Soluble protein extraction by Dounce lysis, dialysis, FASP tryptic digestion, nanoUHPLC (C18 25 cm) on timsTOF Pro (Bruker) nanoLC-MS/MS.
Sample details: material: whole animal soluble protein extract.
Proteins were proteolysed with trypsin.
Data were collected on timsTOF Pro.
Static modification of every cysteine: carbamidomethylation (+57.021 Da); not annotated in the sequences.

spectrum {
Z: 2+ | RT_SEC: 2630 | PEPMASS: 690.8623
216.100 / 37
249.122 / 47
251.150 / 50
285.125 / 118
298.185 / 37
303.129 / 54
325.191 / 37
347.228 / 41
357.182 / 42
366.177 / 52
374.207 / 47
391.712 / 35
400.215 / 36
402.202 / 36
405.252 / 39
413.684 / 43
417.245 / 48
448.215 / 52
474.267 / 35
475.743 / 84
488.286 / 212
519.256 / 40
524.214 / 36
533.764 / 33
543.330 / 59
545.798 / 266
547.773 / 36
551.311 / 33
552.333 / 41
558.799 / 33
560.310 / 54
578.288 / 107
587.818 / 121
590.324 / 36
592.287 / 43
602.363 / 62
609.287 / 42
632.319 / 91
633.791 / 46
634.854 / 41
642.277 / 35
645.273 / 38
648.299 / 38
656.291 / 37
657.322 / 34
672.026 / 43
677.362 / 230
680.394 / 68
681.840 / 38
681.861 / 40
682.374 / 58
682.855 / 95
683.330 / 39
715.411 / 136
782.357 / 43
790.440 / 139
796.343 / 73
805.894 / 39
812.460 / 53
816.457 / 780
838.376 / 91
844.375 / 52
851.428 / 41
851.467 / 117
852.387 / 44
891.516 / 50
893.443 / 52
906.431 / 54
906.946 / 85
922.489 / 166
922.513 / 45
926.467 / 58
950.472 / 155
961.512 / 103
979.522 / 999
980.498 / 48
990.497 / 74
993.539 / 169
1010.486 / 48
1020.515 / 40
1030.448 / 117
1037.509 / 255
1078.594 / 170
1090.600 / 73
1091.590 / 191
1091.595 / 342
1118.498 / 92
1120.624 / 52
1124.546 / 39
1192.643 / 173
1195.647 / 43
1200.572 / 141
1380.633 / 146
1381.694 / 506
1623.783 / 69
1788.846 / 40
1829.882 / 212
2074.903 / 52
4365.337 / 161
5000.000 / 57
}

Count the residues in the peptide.
Residue count: 12.

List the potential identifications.
STNVYTNLALER (confident, 99%)

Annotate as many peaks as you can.
y8+ = 979.522, y7+ = 816.457, y4+ = 488.286, y10+ = 1192.643, y9+ = 1078.594, y6+ = 715.411, y10-H2O++ = 587.818, y8-H2O+ = 961.512, b3+ = 303.129, b8+ = 893.443, y3+ = 417.245, a4+ = 374.207, prec-H2O++ = 681.861, b6-H2O+ = 648.299, b4+ = 402.202, y3-NH3+ = 400.215

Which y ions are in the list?
y3, y4, y6, y7, y8, y9 and y10.

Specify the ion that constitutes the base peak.
The signal at m/z 979.522 corresponds to y8+, namely the last 8 residues (YTNLALER), charge 1+.

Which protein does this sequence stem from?
BPL/LPL catalytic domain-containing protein (EDS130_LOCUS1011, A0A813N595, Adineta ricciae), residues 16 to 27; it is shared, with other genes numbering 1.